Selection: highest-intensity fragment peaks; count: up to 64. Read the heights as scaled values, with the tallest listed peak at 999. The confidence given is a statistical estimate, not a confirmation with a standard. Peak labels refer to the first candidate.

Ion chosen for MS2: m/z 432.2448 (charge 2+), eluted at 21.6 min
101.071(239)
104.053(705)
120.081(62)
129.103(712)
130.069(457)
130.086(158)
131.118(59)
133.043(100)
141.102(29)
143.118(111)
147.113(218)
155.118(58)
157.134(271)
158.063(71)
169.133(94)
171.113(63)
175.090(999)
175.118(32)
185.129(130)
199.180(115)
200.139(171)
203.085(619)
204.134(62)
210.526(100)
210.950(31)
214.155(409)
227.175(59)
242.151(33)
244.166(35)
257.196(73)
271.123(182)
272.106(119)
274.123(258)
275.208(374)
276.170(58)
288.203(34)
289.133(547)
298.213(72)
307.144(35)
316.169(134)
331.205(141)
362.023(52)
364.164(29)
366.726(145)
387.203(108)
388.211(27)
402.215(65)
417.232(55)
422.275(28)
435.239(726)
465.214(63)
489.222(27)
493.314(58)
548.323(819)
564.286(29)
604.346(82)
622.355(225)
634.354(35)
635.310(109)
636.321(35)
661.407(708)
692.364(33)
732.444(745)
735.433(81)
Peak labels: Imm-M = 104.053, y1-H2O = 129.103, y1-NH3 = 130.086, Imm-C(cam) = 133.043, y1 = 147.113, int AI-CO = 157.134, a2 = 175.090, int AI = 185.129, int II-CO = 199.180, b2 = 203.085, int II = 227.175, y2-H2O = 257.196, int IC[Carbamidomethyl] = 274.123, y2 = 275.208, int C[Carbamidomethyl]K = 289.133, int AII = 298.213, b3 = 316.169, y5²⁺ = 331.205, y6²⁺ = 366.726, int IC[Carbamidomethyl]K = 402.215, y3 = 435.239, y4 = 548.323, y5 = 661.407, y6 = 732.444
Assignment: MAIIC[Carbamidomethyl]KK
Reliability: tentative
Alternatives: MALIC[Carbamidomethyl]KK - tentative
The sequence fits with Ile and with Leu.

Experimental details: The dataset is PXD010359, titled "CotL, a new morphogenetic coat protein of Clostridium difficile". The sample was obtained from Clostridioides difficile 630. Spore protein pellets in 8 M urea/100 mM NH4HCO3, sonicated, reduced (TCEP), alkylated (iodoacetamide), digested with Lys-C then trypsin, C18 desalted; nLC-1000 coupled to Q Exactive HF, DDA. Sample details: strain: 630; material: spores; extract: total spore proteins, urea 8 M. Proteins were cut into peptides with trypsin. Acquisition details: instrument Q Exactive HF, fragmentation HCD.